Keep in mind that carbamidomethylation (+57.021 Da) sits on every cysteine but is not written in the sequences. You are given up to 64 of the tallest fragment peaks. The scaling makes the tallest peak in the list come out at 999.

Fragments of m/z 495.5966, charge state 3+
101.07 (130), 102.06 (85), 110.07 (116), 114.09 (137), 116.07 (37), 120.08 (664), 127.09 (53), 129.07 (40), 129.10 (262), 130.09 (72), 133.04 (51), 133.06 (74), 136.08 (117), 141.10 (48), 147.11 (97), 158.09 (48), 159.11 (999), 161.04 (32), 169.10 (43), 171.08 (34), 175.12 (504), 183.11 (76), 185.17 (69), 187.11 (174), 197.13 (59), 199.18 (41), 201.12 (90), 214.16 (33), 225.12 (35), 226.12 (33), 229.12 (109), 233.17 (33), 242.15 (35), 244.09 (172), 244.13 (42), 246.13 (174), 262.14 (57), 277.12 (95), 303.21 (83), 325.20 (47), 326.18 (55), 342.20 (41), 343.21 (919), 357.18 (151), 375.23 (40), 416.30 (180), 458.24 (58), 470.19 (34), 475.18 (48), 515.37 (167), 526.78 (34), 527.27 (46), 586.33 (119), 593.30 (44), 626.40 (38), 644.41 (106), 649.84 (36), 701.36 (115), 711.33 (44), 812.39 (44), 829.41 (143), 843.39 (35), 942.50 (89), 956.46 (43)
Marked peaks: 159.11 a2; 343.21 y3; 175.12 y1; 187.11 b2; 244.09 internal-DQ; 357.18 internal-LDQ; 829.41 y7; 101.07 Imm-Q; 586.33 y5; 701.36 y6; 229.12 internal-LD; 201.12 internal-LD-CO; 942.50 y8; 458.24 y4; 326.18 y3-NH3; 158.09 y1-NH3; 325.20 y3-H2O; 527.27 y9-NH3 2+; 812.39 y7-NH3; 593.30 y10 2+; 169.10 b2-H2O; 244.13 internal-DK; 649.84 y11 2+; 242.15 internal-QL; 526.78 y9-H2O 2+; 214.16 internal-QL-CO
Match: SVLDQLQDKDPAR
Match probability: 99%
PTMs: none
Calculated mass: 1483.7631 Da
Bond coverage: 9 of 12
From protein: Bromodomain-containing protein 1 (BRD1, O95696)
Location: 573-585
Precursor neutral mass: 1483.768 Da
Residues whose order the peaks leave open: S1-V2, D4-Q5, P11-A12

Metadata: The sample was taken from Homo sapiens. Sample details: strain: HUVEC (primary human umbilical vein endothelial cells); material: endothelial cells; treatment: interleukin 1-beta; extract: nuclear protein fraction; method: label-free DDA, Q Exactive. The proteins were cleaved with trypsin. Fragmentation used: HCD.